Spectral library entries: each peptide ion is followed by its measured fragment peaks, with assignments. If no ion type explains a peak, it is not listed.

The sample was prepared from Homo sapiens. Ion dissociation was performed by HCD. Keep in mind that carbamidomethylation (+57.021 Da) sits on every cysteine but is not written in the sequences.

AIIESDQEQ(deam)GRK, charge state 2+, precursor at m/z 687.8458
```
129.103, 15 y1-H2O
130.087, 8 y1-NH3
147.113, 16 y1
157.134, 100 a2
185.129, 87 b2
215.139, 21 internal-IE-CO
243.134, 25 internal-IE
298.213, 24 b3
360.238, 13 y3
427.256, 10 b4
474.721, 15 y8++
489.279, 11 y4
530.240, 9 y9-H2O++
539.246, 26 y9++
586.783, 7 y10-H2O++
595.788, 74 y10++
618.319, 11 y5
652.326, 12 y11++
678.849, 15 p-H2O++
679.341, 15 p-NH3++
729.353, 4 y6-NH3
746.381, 28 y6
861.407, 21 y7
948.439, 70 y8
1059.470, 11 y9-H2O
1077.484, 78 y9
1173.541, 5 y10-NH3
1190.564, 49 y10
```
Probability correct: 0.99